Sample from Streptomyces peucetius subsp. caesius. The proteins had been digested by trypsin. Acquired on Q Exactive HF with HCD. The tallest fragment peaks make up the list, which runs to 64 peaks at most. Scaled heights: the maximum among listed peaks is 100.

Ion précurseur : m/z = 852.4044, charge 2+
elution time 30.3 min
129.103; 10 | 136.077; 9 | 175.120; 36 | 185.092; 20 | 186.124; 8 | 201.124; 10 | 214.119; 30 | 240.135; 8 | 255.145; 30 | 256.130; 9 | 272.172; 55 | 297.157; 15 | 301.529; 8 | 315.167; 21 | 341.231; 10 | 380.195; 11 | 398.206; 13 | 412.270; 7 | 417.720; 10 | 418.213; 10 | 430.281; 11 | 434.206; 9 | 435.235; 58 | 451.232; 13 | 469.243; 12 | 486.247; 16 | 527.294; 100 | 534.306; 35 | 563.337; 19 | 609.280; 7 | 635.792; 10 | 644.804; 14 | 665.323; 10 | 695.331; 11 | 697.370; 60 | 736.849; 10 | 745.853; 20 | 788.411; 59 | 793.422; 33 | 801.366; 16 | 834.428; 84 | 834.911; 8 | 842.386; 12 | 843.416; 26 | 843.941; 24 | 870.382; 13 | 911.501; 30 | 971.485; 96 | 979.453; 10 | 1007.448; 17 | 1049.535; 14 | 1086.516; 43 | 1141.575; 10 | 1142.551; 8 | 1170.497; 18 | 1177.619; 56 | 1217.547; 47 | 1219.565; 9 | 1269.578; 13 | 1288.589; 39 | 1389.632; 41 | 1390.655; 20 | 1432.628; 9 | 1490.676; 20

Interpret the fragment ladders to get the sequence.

From precursor m/z 852.4044 and charge 2+, the neutral mass comes to 1702.794 Da.

y ions: C-terminus first, starting mass water plus a proton (19.018):
y1 175.120: +156.102 = R
y2 272.172: +97.052 = P
y3 435.235: +163.063 = Y
y4 534.306: +99.071 = V
y5 697.370: +163.064 = Y
y6 834.428: +137.058 = H
y7 971.485: +137.057 = H
y8 1086.516: +115.031 = D
y9 1217.547: +131.031 = M
y10 1288.589: +71.042 = A
y11 1389.632: +101.043 = T
y12 1490.676: +101.044 = T
Remainder from the last y ion to MH+: 213.13 = a gap, perhaps G + R, or N + V

The b series goes from the N-terminus, and its starting value is a proton (1.007):
b ion 214.119: +213.112 = a gap, perhaps G + R, or N + V
b ion 315.167: +101.048 = T
b ion 870.382: +555.215 = an unassigned stretch
b ion 1007.448: +137.066 = H
b ion 1170.497: +163.049 = Y
b ion 1269.578: +99.081 = V
b ion 1432.628: +163.050 = Y
Remaining mass between the last b ion and MH+ - H2O: 253.16 = a gap, perhaps P + R

Result: {213.112}TTAMDHHYVYPR, incomplete where a mass is shown.

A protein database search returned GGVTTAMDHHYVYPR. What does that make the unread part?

The gap of 213.112 is GGV, calculated 213.111.
Total: 1702.789 Da calculated, 1702.794 Da from the precursor.

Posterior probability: 99%
Labelled peaks: 175.120 -> y1; 272.172 -> y2; 435.235 -> y3; 534.306 -> y4; 697.370 -> y5; 834.428 -> y6; 971.485 -> y7; 486.247 -> y7++; 1086.516 -> y8; 1217.547 -> y9; 609.280 -> y9++; 1288.589 -> y10; 644.804 -> y10++; 1389.632 -> y11; 695.331 -> y11++; 1490.676 -> y12; 745.853 -> y12++; 214.119 -> b3; 315.167 -> b4; 870.382 -> b9; 1007.448 -> b10; 1170.497 -> b11; 1269.578 -> b12; 1432.628 -> b13; 255.145 -> y2-NH3; 418.213 -> y3-NH3; 635.792 -> y10-H2O++; 736.849 -> y12-H2O++; 297.157 -> b4-H2O; 398.206 -> b5-H2O; 469.243 -> b6-H2O; 186.124 -> a3; 842.386 -> a9; 201.124 -> int. VT; 136.077 -> imm Y